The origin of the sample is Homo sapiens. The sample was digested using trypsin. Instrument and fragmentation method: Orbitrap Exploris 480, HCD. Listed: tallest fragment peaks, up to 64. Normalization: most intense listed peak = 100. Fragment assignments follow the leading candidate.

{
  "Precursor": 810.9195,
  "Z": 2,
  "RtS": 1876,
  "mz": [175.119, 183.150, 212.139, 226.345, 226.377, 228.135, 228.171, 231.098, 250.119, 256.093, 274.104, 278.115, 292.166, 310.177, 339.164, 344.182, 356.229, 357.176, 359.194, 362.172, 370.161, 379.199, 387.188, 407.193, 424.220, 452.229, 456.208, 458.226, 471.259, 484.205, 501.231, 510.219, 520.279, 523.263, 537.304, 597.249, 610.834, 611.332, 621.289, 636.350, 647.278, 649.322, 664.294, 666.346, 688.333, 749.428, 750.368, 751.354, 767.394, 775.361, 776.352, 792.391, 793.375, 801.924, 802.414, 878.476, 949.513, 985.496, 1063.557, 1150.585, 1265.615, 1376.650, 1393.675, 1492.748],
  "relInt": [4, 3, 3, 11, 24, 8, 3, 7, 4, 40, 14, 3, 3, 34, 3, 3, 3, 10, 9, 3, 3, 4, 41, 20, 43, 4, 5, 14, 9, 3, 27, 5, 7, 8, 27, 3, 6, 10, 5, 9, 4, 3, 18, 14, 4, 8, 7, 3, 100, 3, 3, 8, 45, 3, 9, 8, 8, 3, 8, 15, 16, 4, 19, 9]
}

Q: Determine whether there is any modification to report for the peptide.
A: No.

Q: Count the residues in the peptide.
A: Residues: 14.

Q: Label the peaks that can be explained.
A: y1 = 175.119, b2 = 228.171, b3 = 356.229, y3 = 452.229, b4 = 471.259, y4 = 523.263, y5 = 636.350, y12-H2O++ = 688.333, y6 = 749.428, parent-H2O++ = 801.924, parent-NH3++ = 802.414, y7 = 878.476, y8 = 949.513, b9 = 985.496, y9 = 1063.557, y10 = 1150.585, y11 = 1265.615, y12-NH3 = 1376.650, y12 = 1393.675, y13 = 1492.748

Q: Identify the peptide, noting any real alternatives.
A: KVQDSNAEILANYR
Conf.: 0.99
Alternative assignments: n/a

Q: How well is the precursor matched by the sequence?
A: Theory gives m/z 810.9206; the error is then -1.4 ppm.

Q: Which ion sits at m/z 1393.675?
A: Ion: y12. m/z: 1393.675. Corresponds to the last 12 residues (QDSNAEILANYR), charge 1+.